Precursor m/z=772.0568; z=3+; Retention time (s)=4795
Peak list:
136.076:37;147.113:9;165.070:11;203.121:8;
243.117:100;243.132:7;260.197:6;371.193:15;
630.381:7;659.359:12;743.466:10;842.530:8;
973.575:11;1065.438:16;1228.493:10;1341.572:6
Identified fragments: 147.113 -> y(1) | 260.197 -> y(2) | 630.381 -> y(5) | 743.466 -> y(6) | 842.530 -> y(7) | 973.575 -> y(8) | 1065.438 -> b(9) | 1228.493 -> b(10) | 1341.572 -> b(11) | 243.132 -> internal-EL | 371.193 -> internal-IEQ | 136.076 -> Y immonium
Putative IDs:
1. KELSDDFDDYIMVIEQIIK	high
Mods: none | Elemental formula: C104H164N22O35S | Precursor mass error: +1.5 ppm | Matched intensity: 52% | Backbone bonds with an ion: 8 of 18 | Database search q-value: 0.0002 | Precursor neutral mass: 2313.149 Da | Order taken from the database: K1-D9, E15-I17

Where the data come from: The sample was taken from Equus caballus. Proteolysis: trypsin. The instrument was Q Exactive.